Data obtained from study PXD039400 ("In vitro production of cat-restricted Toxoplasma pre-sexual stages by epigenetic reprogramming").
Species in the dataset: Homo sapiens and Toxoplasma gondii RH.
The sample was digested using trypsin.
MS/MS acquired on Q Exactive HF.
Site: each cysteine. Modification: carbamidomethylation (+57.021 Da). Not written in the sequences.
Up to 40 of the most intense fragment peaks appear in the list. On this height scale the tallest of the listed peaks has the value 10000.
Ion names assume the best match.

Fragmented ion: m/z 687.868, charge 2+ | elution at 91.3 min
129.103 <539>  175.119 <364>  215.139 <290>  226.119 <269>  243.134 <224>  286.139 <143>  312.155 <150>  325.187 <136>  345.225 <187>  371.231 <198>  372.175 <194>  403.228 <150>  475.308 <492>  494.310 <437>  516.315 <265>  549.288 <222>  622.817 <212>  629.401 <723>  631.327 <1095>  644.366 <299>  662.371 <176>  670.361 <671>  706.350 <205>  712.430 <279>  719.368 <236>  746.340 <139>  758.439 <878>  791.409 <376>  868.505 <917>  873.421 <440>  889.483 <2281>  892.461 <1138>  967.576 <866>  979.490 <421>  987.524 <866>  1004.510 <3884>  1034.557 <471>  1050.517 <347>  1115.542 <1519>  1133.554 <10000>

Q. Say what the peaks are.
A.
175.119: y1 +R
403.228: y3 +VE
516.315: y4 +L
629.401: y5 +L
758.439: y6 +E
889.483: y7 +M
1004.510: y8 +D
1133.554: y9 +E
631.327: y10^2+ +K
371.231: b3 +IKE
746.340: b6 +DME
1115.542: y9-18
622.817: y10-17^2+

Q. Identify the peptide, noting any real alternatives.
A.
1. IKEDMELLVER [0.99]
Probably mixed in: LEELTELTATEK [z=2] - b2 243.134, b3 372.175, y5 549.288, y6 662.371, y8 892.461